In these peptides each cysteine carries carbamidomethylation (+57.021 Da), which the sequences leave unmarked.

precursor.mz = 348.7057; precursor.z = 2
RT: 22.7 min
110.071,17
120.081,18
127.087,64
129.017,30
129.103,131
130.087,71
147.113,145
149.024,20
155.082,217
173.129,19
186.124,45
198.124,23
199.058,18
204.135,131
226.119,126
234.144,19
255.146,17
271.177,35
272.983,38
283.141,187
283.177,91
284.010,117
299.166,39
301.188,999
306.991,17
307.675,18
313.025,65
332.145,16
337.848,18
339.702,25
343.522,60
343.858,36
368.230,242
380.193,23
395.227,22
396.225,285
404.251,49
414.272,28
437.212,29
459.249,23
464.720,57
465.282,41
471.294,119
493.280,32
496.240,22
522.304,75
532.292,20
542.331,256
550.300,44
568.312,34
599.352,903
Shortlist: {"PGAGIPGK": "99%"}
Modified residues: none; Chemical formula: C31H53N9O9; Calculated mass: 695.3966 Da; Explained intensity: 83%; Cleavages seen: 7 of 7; From protein: RNA-binding protein 42 (RBM42, Q9BTD8); Location: 21-28; Taxon: Homo sapiens; Neutral mass: 695.397 Da
Fragment ions: 127.087 = a2, 129.103 = y1-H2O, 130.087 = y1-NH3, 147.113 = y1, 155.082 = b2, 186.124 = y2-H2O, 198.124 = a3, 204.135 = y2, 226.119 = b3, 255.146 = a4, 283.141 = b4, 283.177 = y3-H2O, 301.188 = y3, 339.702 = p-H2O++, 368.230 = a5, 396.225 = b5, 414.272 = y4, 465.282 = a6, 471.294 = y5, 493.280 = b6, 522.304 = a7, 532.292 = b7-H2O, 542.331 = y6, 550.300 = b7, 599.352 = y7

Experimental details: Sample source (organism): Homo sapiens. The technique used to fragment the peptides was HCD.